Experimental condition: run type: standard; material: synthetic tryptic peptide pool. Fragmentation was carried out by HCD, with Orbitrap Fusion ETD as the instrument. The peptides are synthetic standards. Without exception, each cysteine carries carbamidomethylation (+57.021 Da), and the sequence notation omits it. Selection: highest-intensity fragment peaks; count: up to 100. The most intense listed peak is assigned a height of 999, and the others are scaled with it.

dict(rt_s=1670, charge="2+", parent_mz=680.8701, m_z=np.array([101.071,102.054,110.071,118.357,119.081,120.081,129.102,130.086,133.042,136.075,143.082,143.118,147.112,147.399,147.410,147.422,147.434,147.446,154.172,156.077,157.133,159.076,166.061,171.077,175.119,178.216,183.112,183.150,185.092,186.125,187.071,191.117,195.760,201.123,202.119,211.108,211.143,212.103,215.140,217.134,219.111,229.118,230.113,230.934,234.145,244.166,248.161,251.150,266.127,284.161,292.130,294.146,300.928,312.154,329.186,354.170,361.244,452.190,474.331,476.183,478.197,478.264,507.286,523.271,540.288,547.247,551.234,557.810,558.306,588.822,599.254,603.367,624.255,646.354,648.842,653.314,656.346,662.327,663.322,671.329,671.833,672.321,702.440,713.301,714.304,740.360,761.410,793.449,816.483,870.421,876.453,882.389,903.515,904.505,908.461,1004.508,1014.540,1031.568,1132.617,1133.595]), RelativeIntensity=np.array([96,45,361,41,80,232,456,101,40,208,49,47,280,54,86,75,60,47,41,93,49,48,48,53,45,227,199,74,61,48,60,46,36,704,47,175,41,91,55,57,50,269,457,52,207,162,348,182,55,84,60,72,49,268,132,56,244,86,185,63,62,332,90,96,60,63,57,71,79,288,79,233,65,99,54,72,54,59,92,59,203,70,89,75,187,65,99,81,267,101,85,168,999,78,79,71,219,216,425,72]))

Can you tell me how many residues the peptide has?
A total of 12 residues.

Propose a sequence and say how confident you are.
EVTQSNVEIITK
P(correct): 0.99

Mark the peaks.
[(101.071, "imm Q"), (102.054, "a1"), (129.102, "y1-H2O"), (130.086, "y1-NH3"), (147.112, "y1"), (201.123, "a2"), (211.108, "b2-H2O"), (229.118, "b2"), (248.161, "y2"), (312.154, "b3-H2O"), (329.186, "int. VTQ"), (361.244, "y3"), (474.331, "y4"), (507.286, "y9-H2O(2+)"), (557.810, "y10-H2O(2+)"), (558.306, "y10-NH3(2+)"), (603.367, "y5"), (702.440, "y6"), (740.360, "b7-H2O"), (816.483, "y7"), (903.515, "y8"), (904.505, "y8 M+1"), (1014.540, "y9-NH3"), (1031.568, "y9"), (1132.617, "y10")]

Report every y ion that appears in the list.
y1, y2, y3, y4, y5, y6, y7, y8, y9 and y10.